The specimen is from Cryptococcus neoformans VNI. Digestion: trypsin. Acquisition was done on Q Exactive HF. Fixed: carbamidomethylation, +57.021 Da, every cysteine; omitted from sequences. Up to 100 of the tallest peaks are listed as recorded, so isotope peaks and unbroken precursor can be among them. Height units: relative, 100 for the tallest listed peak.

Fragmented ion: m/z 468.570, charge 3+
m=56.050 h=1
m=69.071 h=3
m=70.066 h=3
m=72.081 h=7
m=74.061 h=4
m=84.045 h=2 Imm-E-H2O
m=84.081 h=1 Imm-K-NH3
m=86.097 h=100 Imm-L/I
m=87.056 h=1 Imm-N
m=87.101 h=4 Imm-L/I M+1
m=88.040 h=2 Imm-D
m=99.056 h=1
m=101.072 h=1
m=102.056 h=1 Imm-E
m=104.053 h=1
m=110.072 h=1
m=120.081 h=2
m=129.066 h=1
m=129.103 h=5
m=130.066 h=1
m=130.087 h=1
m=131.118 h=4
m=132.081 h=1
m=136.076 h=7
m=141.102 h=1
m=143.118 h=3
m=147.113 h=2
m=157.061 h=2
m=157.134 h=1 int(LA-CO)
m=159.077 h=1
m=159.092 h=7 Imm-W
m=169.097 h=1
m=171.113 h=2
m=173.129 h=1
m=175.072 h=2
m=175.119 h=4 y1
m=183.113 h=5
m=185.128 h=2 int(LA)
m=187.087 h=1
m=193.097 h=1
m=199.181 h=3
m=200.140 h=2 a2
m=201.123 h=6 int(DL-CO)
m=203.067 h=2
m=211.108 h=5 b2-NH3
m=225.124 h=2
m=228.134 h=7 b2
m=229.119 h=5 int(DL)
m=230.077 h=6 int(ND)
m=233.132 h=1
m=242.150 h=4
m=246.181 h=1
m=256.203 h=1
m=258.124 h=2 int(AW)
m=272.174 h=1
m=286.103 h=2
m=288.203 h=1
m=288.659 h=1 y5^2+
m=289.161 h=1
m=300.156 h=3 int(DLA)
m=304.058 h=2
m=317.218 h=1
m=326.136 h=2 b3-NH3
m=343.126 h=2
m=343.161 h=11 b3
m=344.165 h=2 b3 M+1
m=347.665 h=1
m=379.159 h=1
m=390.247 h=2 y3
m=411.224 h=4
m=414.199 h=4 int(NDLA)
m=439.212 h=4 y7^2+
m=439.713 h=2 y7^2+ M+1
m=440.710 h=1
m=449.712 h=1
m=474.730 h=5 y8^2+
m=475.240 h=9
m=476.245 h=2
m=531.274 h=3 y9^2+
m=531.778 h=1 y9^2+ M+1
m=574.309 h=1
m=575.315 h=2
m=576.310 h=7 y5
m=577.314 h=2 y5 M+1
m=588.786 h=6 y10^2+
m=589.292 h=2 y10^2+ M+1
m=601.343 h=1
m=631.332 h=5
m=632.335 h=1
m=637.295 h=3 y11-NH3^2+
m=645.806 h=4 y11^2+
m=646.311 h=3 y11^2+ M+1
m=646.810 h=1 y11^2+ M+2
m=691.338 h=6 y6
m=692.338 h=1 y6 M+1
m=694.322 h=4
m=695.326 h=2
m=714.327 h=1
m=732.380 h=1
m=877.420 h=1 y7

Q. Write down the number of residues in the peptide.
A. 12 residues long.

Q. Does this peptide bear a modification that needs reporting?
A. No.

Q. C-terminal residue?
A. R, that is, arginine.

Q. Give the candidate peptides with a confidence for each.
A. INDLAWDGESKR
Probability correct: 99%